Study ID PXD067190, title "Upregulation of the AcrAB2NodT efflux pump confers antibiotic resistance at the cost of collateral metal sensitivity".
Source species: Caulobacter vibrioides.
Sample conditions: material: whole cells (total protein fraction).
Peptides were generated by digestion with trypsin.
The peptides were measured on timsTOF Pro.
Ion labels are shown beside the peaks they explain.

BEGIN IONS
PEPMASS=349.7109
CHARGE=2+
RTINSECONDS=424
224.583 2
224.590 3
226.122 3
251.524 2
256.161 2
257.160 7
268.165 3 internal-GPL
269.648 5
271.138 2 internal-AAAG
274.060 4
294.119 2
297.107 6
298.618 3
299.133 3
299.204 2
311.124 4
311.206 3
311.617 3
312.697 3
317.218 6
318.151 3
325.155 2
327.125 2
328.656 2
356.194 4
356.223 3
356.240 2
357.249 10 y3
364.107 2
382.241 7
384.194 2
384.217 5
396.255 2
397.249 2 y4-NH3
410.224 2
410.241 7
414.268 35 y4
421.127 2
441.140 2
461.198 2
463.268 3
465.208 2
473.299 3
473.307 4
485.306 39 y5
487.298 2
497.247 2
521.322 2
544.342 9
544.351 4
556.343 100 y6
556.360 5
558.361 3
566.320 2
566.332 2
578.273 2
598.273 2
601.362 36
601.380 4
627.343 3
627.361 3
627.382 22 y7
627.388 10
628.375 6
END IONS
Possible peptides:
1) AAAAGPLK: firm, 99%
Formula: C31H55N9O9
Calculated mass: 697.4123 Da
Bond coverage: 5 of 7
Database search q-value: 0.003
Protein's organism: Caulobacter vibrioides